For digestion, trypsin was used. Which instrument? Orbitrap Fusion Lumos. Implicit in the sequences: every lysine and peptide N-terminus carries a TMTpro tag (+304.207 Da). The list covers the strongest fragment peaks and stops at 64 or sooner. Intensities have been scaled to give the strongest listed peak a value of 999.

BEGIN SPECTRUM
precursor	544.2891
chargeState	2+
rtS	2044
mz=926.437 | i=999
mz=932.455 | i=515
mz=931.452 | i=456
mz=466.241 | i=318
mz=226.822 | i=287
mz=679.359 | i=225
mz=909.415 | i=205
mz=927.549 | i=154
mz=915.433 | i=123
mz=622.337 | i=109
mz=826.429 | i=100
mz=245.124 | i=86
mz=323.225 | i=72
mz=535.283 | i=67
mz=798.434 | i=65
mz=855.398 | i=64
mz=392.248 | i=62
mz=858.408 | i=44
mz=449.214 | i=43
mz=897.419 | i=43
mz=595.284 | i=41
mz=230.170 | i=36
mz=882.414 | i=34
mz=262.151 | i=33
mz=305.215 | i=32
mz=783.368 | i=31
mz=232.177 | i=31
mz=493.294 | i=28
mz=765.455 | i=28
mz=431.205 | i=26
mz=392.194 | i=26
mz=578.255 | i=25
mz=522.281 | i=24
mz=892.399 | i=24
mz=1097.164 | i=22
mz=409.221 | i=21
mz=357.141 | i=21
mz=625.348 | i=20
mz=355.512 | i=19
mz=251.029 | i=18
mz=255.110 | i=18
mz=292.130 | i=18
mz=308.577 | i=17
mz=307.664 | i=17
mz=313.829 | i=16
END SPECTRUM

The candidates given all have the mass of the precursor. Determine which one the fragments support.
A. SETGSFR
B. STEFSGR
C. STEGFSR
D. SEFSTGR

C; STEGFSR.

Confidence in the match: 99%
Matched peaks:
245.124 y2-NH3
262.151 y2
292.130 int. GFS
305.215 cleaved tag
392.194 y3-NH3
392.248 b1
409.221 y3
449.214 y4-NH3
466.241 y4
493.294 b2
535.283 prec-H2O(2+)
578.255 y5-NH3
595.284 y5
622.337 b3
679.359 b4
798.434 a5
826.429 b5